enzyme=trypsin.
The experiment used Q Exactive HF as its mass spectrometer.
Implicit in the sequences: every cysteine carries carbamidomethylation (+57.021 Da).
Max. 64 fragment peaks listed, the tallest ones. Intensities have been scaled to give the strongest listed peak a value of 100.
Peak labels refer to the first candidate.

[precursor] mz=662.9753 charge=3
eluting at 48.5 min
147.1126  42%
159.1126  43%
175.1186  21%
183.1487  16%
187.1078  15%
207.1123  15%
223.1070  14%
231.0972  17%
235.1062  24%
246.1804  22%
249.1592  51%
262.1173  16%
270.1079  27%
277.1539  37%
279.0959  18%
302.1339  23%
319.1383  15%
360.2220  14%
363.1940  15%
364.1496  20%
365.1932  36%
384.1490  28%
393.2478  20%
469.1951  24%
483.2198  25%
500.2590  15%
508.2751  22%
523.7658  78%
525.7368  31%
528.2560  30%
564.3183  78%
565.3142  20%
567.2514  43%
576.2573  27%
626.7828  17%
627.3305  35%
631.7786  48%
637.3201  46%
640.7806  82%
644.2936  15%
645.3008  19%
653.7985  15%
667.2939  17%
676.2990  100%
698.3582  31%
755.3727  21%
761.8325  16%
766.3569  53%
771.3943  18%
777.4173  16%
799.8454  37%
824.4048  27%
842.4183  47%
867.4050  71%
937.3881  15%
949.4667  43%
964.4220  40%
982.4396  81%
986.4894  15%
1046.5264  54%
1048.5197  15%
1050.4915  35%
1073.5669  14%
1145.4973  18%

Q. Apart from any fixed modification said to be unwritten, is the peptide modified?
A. No modifications to list.

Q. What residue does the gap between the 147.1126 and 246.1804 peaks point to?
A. It works out to 99.0678, which fits valine (V) (residue mass 99.0684).

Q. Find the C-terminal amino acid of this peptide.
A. K = lysine.

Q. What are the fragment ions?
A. 147.11 is y1, 246.18 is y2, 365.19 is b3, 393.25 is y3, 500.26 is a4, 508.28 is y4, 528.26 is b4, 627.33 is b5, 637.32 is y5, 667.29 is b12-17^2+, 698.36 is b6, 755.37 is b7, 766.36 is y6, 824.40 is b8-18, 842.42 is b8, 867.41 is y7, 964.42 is y8-18, 982.44 is y8, 1145.50 is y9

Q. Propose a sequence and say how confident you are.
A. LNHYVAGSYDTEEDFVK
Conf.: 99%

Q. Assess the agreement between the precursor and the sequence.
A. The m/z should be 662.9742 in theory, so the error is +1.7 ppm.

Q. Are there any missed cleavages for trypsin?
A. No missed cleavages.